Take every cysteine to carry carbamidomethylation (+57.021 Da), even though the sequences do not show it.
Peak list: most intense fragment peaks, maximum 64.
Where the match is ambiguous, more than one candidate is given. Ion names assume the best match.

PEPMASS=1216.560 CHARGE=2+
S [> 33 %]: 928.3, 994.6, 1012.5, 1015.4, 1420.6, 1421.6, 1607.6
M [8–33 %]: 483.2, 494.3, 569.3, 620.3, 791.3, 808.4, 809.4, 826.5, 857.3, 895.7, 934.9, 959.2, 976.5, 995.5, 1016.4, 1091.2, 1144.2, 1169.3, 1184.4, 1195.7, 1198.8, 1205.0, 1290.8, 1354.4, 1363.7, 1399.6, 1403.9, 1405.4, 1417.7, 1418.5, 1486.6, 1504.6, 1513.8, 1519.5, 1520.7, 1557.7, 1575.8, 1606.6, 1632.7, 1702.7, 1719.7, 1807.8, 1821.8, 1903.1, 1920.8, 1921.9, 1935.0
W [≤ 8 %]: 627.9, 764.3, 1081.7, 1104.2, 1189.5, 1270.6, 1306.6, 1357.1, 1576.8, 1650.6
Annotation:
y9: 857.3
y10 +A: 928.3
y11 +S: 1015.4
y14 +SGF: 1306.6
y15 +G: 1363.7
y16 +G: 1420.6
y17 +V: 1519.5
y18 +S: 1606.6
y19 +L: 1719.7
y22 +GSG: 1920.8
b8: 569.3
b11 +SGL: 826.5
b13 +SV: 1012.5
b17: 1270.6
b18 +F: 1417.7
b19 +S: 1504.6
b20 +A: 1575.8
b21 +G: 1632.7
b24 +SSQ: 1935.0
y19-NH3: 1702.7
b7-H2O: 494.3
b11-H2O: 808.4
b13-H2O: 994.6
b16-H2O: 1195.7
b18-H2O: 1399.6
b20-H2O: 1557.7
b11-H2O iso1: 809.4
b13-H2O iso1: 995.5
y11 iso1: 1016.4
y16 iso1: 1421.6
b20 iso1: 1576.8
y18 iso1: 1607.6
y22 iso1: 1921.9
Call: GGGGLGLGSGLSVGGSGFSAGSSQGGMSF - very strong
PTMs: none
Theoretical neutral mass: 2431.1074 Da
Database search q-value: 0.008
Protein's organism: Mus musculus
Observed mass: 2431.105 Da

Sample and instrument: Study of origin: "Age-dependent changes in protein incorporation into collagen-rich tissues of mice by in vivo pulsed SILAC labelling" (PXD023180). This sample is of Mus musculus origin. Sample details: treatment: pulsed SILAC heavy lysine diet. Peptides were produced with trypsin as the protease. Fragmentation: CID. Fragment tolerance: 0.5 m/z.